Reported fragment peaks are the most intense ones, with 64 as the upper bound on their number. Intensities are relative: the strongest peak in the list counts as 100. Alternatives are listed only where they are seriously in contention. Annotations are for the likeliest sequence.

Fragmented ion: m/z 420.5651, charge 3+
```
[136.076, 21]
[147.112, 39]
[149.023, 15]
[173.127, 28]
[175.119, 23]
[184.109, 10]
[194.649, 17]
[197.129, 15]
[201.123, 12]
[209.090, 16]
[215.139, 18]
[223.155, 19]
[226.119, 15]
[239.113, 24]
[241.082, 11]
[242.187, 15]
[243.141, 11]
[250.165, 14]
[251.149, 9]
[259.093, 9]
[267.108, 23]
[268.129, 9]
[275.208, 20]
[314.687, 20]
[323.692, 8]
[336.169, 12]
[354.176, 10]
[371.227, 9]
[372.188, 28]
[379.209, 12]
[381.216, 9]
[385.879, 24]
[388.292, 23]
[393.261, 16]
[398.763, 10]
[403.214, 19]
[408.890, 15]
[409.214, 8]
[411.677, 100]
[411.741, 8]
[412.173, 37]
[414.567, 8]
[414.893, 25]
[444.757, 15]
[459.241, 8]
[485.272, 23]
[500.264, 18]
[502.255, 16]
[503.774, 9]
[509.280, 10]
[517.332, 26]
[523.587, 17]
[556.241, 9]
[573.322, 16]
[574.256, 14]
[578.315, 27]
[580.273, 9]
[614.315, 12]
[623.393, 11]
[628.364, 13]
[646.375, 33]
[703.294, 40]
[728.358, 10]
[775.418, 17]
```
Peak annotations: 147.112: y(1); 194.649: y(3)++; 226.119: b(2)-NH3; 243.141: b(2); 250.165: y(4)-H2O++; 275.208: y(2); 314.687: y(5)-H2O++; 323.692: y(5)++; 354.176: b(3)-H2O; 371.227: internal-KEL; 372.188: b(3); 379.209: y(6)-H2O++; 388.292: y(3); 414.567: parent-H2O+++; 414.893: parent-NH3+++; 444.757: y(7)++; 485.272: b(4); 500.264: y(8)-H2O++; 509.280: y(8)++; 517.332: y(4); 573.322: y(9)++; 614.315: b(5); 628.364: y(5)-H2O; 646.375: y(5); 775.418: y(6)
Peptide: NKELEEELKK
Posterior probability: 0.99
Elemental formula: C54H94N14O20
Calculated mass: 1258.6769 Da
Share of listed intensity explained: 38%
Backbone bonds with an ion: 9 of 9
Precursor neutral mass: 1258.673 Da

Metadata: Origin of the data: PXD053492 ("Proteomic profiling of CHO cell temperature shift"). Sample origin: Cricetulus griseus. Recorded for this sample: strain: CHO-K1 (monoclonal antibody producing); material: cells; medium: SFM-II; treatment: 37 °C (no shift). The peptides come from proteins digested with trypsin. Tandem mass spectra were obtained on Orbitrap Eclipse by means of HCD fragmentation.